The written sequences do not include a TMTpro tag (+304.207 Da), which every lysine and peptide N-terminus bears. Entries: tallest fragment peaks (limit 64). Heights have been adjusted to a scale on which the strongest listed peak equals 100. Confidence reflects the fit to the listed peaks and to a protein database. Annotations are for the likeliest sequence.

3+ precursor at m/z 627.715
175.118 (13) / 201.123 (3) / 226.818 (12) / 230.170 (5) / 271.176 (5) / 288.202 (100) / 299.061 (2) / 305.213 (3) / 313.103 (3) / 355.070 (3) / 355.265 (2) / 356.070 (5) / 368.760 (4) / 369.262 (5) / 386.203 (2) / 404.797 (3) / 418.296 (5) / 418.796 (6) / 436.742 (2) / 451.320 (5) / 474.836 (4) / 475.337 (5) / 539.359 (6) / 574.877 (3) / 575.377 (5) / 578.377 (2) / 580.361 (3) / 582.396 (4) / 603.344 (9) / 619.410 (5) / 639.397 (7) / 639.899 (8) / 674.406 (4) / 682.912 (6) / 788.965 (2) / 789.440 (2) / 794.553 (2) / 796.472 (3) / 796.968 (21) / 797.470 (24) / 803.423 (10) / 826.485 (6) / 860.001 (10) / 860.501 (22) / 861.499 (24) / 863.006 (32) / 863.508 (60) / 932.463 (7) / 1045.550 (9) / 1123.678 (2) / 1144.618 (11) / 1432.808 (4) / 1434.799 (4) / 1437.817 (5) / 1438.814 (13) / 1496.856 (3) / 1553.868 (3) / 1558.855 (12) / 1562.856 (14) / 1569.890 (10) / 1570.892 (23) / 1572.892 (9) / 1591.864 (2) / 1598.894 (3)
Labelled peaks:
- 175.12: y1
- 288.20: y2
- 603.34: y5
- 803.42: y7
- 932.46: y8
- 1045.55: y9
- 1144.62: y10
- 369.26: b1^2
- 418.80: b2^2
- 475.34: b3^2
- 575.38: b5^2
- 639.90: b6^2
- 797.47: b9^2
- 271.18: y2-17
- 386.20: y3-17
- 674.41: b7-18^2
- 305.21: cleaved tag
Peptide call: KVIEAESLDLR
How sure: 0.99
Modified residues: only the fixed ones; Molecular formula: C71[13C]14H147N17[15N]4O25; Calculated monoisotopic mass: 1880.1228 Da; Intensity explained: 37%; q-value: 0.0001; Precursor neutral mass: 1880.123 Da; Stretches of unproven order: S7-D9

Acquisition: Enzyme used for proteolysis: trypsin. Mass spectrometer: Orbitrap Fusion Lumos.